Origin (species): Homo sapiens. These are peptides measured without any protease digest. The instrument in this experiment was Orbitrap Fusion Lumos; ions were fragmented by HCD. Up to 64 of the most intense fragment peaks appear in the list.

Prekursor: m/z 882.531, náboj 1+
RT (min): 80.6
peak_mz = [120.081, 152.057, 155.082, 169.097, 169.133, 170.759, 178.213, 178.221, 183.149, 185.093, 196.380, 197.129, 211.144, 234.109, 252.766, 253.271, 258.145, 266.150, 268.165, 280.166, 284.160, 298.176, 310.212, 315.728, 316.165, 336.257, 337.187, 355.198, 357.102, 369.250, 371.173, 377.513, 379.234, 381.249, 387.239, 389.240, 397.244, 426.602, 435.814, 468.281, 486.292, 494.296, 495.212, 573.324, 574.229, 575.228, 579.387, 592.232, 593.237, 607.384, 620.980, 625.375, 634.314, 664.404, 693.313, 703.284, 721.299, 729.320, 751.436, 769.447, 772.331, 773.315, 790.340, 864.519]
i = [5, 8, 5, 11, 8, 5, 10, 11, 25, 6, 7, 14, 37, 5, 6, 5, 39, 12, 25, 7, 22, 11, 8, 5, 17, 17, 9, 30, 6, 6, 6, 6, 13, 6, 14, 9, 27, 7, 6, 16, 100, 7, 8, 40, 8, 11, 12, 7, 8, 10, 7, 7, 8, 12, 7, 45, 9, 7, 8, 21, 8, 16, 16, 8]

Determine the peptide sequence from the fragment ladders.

Since the precursor at m/z 882.531 has charge 1+, its neutral mass is 881.524 Da.

Take water plus a proton (19.018) as the start and read the y series from the C-terminus:
y 389.240: +370.222 = a gap that this step does not resolve
y 486.292: +97.052 = P
y 573.324: +87.032 = S
y 769.447: +196.123 = a mass that would fit P + V
Subtract the last y ion from the whole peptide (MH+): 113.08 = L/I

For the b series, read from the N-terminus and start from a proton (1.007):
b2 211.144: +210.137 = a mass that would fit L/I + P
b3 310.212: +99.068 = V
b4 397.244: +87.032 = S
b5 494.296: +97.052 = P
b6 607.384: +113.088 = L/I
b7 664.404: +57.020 = G
b8 751.436: +87.032 = S
Spacing between the final b ion and MH+ minus water: 113.08 = L/I

Across the two ladders, b 211.144 to the complement of y 769.447: 97.05 = P

The sequence assigned to this spectrum is LPVSPLGSI, and its computed mass is 881.522 Da. The steps do not tell L from I, so the letters chosen there are not shown by the ladders.

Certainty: firm, 99%
Peak assignments: y4 = 389.240; y5 = 486.292; y6 = 573.324; y8 = 769.447; b2 = 211.144; b3 = 310.212; b4 = 397.244; b5 = 494.296; b6 = 607.384; b7 = 664.404; b8 = 751.436; y3-H2O = 258.145; y5-H2O = 468.281; b4-H2O = 379.234; a2 = 183.149; a4 = 369.250; a6 = 579.387; p-H2O = 864.519; internal-PVS-H2O = 266.150; internal-PLG = 268.165; internal-SPL-H2O = 280.166; internal-PVS = 284.160; internal-SPL = 298.176; internal-SPLG = 355.198